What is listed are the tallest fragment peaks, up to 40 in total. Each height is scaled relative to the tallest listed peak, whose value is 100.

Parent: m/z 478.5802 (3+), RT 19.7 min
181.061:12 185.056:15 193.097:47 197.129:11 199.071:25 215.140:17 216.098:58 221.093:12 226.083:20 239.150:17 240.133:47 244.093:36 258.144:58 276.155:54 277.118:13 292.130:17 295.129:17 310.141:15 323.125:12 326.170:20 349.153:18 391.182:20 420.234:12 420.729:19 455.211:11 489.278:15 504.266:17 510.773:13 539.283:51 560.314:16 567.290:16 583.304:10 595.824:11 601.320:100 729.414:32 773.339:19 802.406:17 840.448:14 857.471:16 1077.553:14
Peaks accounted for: 276.155 [y2 +EK] | 391.182 [y3 +D] | 504.266 [y4 +L] | 601.320 [y5 +P] | 729.414 [y6 +K] | 857.471 [y7 +Q] | 510.773 [y8++ +Y] | 1077.553 [y9 +G] | 539.283 [y9++] | 595.824 [y10++ +I] | 244.093 [b2 +NE] | 258.144 [y2-H2O] | 583.304 [y5-H2O] | 840.448 [y7-NH3] | 420.234 [y7-H2O++] | 420.729 [y7-NH3++] | 226.083 [b2-H2O] | 216.098 [a2] | 193.097 [int GY-CO] | 221.093 [int GY] | 292.130 [int YQ] | 326.170 [int PLD] | 349.153 [int GYQ] | 455.211 [int PLDE]
Rank 1: NEIGYQKPLDEK (very high)
PTMs: none; Calculated monoisotopic mass: 1432.7198 Da; Precursor mass error: -0.7 ppm; Explained intensity: 71%; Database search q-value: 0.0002; Observed mass: 1432.719 Da; Order not fixed by the main ion series: N1-E2, E11-K12

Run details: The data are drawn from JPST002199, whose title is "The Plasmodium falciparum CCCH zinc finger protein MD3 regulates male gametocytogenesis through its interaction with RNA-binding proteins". Proteolysis: trypsin. Fragmentation by HCD.